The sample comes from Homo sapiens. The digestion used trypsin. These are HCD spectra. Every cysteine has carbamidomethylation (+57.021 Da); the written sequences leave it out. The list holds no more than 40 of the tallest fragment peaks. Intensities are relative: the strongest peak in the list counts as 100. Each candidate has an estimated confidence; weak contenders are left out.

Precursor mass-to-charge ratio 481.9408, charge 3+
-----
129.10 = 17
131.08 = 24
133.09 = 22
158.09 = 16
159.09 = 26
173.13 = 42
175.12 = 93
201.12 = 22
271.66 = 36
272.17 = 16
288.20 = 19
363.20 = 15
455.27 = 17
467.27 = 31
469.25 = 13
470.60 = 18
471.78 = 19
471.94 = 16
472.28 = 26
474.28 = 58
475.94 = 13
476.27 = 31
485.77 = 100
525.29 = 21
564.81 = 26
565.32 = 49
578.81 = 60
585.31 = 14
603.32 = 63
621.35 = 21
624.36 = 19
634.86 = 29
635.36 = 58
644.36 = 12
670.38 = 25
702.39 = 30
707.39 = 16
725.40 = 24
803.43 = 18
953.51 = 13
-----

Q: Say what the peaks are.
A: 175.12 (y1), 288.20 (y2), 474.28 (y3), 603.32 (y4), 702.39 (y5), 803.43 (y6), 565.32 (y9++), 158.09 (b3++), 271.66 (b5++), 485.77 (b9++), 578.81 (b10++), 635.36 (b11++), 585.31 (y4-H2O), 634.86 (y10-NH3++), 670.38 (y11-NH3++), 525.29 (b5-NH3), 624.36 (b6-NH3), 725.40 (b7-NH3), 363.20 (b7-NH3++), 953.51 (b9-NH3), 131.08 (a2), 475.94 (p-H2O+++), 476.27 (p-NH3+++), 173.13 (int(VT-CO)), 201.12 (int(VT)), 159.09 (Imm-W)

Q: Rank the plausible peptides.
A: SARARVTVEWLR 0.99

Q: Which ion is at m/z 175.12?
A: Identity of m/z 175.12: y1 - the last residue (R), charge 1+.

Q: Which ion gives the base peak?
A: At m/z 485.77: b9++, corresponding to the first 9 residues (SARARVTVE), charge 2+.

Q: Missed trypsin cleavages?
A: Yes, 2: after R3 and R5.

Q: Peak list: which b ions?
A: b3, b5, b9, b10 and b11.